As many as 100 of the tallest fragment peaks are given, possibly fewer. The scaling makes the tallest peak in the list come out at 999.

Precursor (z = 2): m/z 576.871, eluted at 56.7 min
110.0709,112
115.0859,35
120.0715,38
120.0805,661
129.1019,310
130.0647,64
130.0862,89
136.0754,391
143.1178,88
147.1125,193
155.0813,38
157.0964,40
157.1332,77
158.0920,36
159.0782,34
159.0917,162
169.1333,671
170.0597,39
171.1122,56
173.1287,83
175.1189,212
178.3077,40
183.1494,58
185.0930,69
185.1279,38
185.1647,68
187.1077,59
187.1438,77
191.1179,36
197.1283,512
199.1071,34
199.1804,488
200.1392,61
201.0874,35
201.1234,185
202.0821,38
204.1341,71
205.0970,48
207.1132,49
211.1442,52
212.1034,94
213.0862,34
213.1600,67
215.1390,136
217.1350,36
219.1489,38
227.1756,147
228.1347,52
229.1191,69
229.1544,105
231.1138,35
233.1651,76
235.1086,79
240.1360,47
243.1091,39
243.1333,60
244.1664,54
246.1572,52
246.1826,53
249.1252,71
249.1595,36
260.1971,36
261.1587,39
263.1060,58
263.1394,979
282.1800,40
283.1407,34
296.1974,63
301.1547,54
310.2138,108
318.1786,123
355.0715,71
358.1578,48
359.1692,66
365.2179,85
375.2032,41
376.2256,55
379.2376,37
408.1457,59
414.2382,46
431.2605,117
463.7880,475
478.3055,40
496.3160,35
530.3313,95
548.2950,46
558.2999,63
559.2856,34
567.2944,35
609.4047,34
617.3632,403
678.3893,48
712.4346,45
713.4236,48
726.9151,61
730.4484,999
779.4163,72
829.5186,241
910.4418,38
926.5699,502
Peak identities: {"147.1125": "y_1 +K", "204.1341": "y_2 +G", "318.1786": "y_3 +N", "431.2605": "y_4 +L", "530.3313": "y_5 +V", "617.3632": "y_6 +S", "730.4484": "y_7 +L", "829.5186": "y_8 +V", "926.5699": "y_9 +P", "463.7880": "y_9++", "227.1756": "b_2 +LL", "129.1019": "y_1-H2O", "130.0862": "y_1-NH3", "187.1077": "y_2-NH3", "301.1547": "y_3-NH3", "414.2382": "y_4-NH3", "712.4346": "y_7-H2O", "713.4236": "y_7-NH3", "199.1804": "a_2", "310.2138": "internal LPV", "496.3160": "internal PVLSV"}
Ranking: {"LLPVLSVLNGK": "99%"}
Modified residues: none | Theoretical neutral mass: 1151.7278 Da | Intensity explained: 38% | Bond coverage: 9 of 10 | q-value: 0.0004 | Observed mass: 1151.727 Da | Stretches of unproven order: none

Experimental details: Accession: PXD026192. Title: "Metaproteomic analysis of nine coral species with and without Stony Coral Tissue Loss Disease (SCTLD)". Conditions of this sample: organism: Meandrina meandrites; material: coral nubbin (tissue with skeleton). The proteins were cleaved with trypsin. Which instrument? Orbitrap Fusion Lumos.